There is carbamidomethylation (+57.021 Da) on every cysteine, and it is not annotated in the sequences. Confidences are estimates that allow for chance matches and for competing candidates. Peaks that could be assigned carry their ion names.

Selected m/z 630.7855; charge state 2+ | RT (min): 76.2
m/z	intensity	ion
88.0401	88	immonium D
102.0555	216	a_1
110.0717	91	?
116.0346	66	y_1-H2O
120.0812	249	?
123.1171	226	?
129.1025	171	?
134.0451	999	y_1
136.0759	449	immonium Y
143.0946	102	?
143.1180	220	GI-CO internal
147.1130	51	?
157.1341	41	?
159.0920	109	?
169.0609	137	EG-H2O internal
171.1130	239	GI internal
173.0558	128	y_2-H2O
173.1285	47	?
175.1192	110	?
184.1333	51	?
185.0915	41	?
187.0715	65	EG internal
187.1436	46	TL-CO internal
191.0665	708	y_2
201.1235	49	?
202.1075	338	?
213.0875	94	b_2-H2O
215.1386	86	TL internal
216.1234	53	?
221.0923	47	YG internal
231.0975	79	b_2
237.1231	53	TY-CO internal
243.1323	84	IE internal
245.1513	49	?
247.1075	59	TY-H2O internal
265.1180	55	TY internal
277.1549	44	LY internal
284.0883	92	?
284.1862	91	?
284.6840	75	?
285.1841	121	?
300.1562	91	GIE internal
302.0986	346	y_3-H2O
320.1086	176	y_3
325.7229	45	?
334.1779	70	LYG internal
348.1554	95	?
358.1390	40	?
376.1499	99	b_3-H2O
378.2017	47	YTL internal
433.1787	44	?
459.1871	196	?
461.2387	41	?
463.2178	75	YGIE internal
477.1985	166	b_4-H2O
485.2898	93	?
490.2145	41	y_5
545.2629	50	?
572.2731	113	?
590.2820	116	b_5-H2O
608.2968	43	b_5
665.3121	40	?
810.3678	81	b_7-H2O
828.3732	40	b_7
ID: ETYTLYGIEGD
P(correct): 0.99
Mods: none
Mass error: +0.5 ppm
Protein's organism: Ectocarpus siliculosus
Observed mass: 1259.556 Da
Cleavage: one end was not made by the enzyme
Stretches of unproven order: E1-T2, Y3-L5

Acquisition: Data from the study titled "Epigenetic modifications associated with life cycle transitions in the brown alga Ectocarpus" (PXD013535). The sample was taken from Ectocarpus siliculosus. Sample conditions: strain: Ec32; material: histones from isolated nuclei; extract: acid-extracted histones, SDS-PAGE gel band, protease digest. The proteins had been digested by trypsin. Fragmentation was carried out by HCD, with Q Exactive HF-X as the instrument.